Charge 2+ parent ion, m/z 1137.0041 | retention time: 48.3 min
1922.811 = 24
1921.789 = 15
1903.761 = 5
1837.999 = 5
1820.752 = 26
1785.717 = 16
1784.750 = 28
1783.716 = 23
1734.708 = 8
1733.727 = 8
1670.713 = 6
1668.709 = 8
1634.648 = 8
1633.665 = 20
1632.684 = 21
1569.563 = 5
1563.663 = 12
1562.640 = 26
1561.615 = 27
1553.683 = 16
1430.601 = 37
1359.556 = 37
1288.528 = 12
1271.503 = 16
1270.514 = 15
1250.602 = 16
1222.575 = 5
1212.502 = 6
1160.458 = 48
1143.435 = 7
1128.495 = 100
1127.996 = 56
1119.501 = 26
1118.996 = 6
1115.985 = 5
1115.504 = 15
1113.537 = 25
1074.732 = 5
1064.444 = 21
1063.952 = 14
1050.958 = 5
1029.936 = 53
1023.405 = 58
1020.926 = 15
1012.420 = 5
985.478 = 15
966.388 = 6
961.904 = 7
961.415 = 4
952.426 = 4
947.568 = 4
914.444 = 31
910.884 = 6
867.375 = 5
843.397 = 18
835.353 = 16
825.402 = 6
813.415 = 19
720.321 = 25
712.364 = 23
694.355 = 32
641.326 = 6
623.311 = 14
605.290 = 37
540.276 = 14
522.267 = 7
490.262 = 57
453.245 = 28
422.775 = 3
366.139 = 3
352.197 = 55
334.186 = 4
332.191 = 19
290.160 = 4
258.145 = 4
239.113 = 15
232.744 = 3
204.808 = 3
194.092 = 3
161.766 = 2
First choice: TLHTSTAMAAQHGMDDDGTGQK, 99%
Modifications: none
Monoisotopic mass: 2271.9848 Da
Bond coverage: 18 of 21
Source protein: Gelsolin (GSN, P06396)
Position in protein: 426-447
Organism: Homo sapiens
Residues the ladder does not order: T1-L2, G18-T19, G20-Q21
Fragment ions:
internal HT: 239.11
y2-17: 258.15
y3: 332.19
b3-18: 334.19
b3: 352.20
b4: 453.25
y5: 490.26
b5-18: 522.27
b5: 540.28
y6: 605.29
b6-18: 623.31
b6: 641.33
b7-18: 694.36
b7: 712.36
y7: 720.32
b8-18: 825.40
y8: 835.35
b8: 843.40
y17^2: 867.38
y18^2: 910.88
b9: 914.44
y19^2: 961.42
y9: 966.39
b10: 985.48
y20-18^2: 1020.93
y10: 1023.41
y20^2: 1029.94
b21^2: 1063.95
b21^2 iso1: 1064.44
b11: 1113.54
precursor-18^2: 1128.00
precursor-17^2: 1128.50
y11-17: 1143.44
y11: 1160.46
b12: 1250.60
y12-18: 1270.51
y12-17: 1271.50
y12: 1288.53
y13: 1359.56
y14: 1430.60
b15: 1553.68
y15: 1561.62
y16: 1632.68
b16: 1668.71
y17: 1733.73
b17: 1783.72
y18: 1820.75
y19-18: 1903.76
y19: 1921.79

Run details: Sample species: Homo sapiens. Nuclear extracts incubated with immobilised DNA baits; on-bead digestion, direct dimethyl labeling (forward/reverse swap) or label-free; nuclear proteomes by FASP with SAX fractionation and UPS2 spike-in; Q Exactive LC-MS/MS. Recorded for this sample: material: peripheral blood mononuclear cell nuclear extract; treatment: none (nuclear proteome); extract: nuclear extract, FASP digest; method: label-free, SAX fractionation; fraction: SAX pH 8. Fragmentation: HCD.